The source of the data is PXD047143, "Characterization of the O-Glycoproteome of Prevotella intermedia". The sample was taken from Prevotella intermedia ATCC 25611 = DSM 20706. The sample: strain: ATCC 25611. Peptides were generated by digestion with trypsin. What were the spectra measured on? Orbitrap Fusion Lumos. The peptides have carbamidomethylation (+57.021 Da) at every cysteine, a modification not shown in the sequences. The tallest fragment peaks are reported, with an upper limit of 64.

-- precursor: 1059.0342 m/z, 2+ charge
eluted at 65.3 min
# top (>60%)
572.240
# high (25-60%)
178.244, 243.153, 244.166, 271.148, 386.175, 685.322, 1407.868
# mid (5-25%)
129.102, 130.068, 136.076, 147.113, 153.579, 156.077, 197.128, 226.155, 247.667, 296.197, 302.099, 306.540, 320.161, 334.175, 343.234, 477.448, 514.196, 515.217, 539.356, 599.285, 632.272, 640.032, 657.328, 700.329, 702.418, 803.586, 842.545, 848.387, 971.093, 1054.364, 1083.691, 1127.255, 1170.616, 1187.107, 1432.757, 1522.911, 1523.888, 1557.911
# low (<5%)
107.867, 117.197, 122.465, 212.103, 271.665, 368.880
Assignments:
m/z 147.113: y1 +K
m/z 244.166: y2 +P
m/z 343.234: y3 +V
m/z 539.356: y5 +PV
m/z 702.418: y6 +Y
m/z 1170.616: y10
m/z 1432.757: y12 +YV
m/z 271.148: b2 +[Delta:H(2)C(2)]-ML
m/z 386.175: b3 +D
m/z 515.217: b4 +E
m/z 572.240: b5 +G
m/z 685.322: b6 +I
m/z 848.387: b7 +Y
m/z 129.102: y1-H2O
m/z 226.155: y2-H2O
m/z 130.068: a1
m/z 243.153: a2
m/z 657.328: a6
m/z 197.128: internal-PV
m/z 296.197: internal-PVV
m/z 302.099: internal-DEG
m/z 334.175: internal-GIY
m/z 136.076: immonium Y
Best match: [Delta:H(2)C(2)]-MLDEGIYVTGFYYPVVPK
ID confidence: 0.90
Close rivals: none
PTMs: an acetaldehyde adduct on the N-terminus; Monoisotopic mass: 2116.0591 Da; Precursor mass error: -2.5 ppm; Intensity explained: 62%; Backbone bonds with an ion: 12 of 17; Protein match: 2-amino-3-ketobutyrate coenzyme A ligase (kbl, A0A2G9II59); Position in protein: 342-359; Precursor neutral mass: 2116.054 Da; Order taken from the database: M1-L2, T9-Y12, P14-V15